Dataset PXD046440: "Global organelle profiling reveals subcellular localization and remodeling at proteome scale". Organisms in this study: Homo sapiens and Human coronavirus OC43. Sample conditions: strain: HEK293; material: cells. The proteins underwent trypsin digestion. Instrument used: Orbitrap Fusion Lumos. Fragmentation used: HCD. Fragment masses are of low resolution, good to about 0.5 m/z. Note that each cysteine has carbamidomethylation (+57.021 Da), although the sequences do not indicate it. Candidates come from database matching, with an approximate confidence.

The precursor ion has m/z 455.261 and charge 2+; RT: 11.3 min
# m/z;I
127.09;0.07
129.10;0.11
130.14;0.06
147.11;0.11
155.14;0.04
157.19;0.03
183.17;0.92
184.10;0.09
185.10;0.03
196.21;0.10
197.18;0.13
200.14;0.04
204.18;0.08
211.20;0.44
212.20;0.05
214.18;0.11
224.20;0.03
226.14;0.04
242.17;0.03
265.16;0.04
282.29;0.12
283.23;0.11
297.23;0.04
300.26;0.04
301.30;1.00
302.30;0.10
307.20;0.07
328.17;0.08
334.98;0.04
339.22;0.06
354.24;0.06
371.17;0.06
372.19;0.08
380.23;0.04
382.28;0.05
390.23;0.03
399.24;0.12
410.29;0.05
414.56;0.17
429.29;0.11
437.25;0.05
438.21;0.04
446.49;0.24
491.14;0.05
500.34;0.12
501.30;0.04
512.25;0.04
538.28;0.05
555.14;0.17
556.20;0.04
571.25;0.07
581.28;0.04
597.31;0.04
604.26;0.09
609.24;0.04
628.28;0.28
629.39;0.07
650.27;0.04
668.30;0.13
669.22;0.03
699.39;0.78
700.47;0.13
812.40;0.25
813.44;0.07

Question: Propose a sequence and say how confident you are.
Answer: PLAGAAGAPGK
Reliability: confident
Other contenders: none in contention

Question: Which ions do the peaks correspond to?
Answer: 301.30: y3 | 183.17: a2 | 699.39: y9 | 211.20: b2 | 628.28: y8 | 812.40: y10 | 446.49: prec-H2O++ | 700.47: y9 13C | 282.29: b3 | 500.34: y6 | 147.11: y1 | 129.10: y1-H2O | 429.29: y5 | 372.19: y4 | 204.18: y2 | 629.39: y8 13C | 571.25: y7 | 813.44: y10 13C | 354.24: y4-H2O | 339.22: b4 | 410.29: b5 | 538.28: b7 | 382.28: a5 | 501.30: y6 13C

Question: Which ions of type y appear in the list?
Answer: y1, y2, y3, y4, y5, y6, y7, y8, y9 and y10.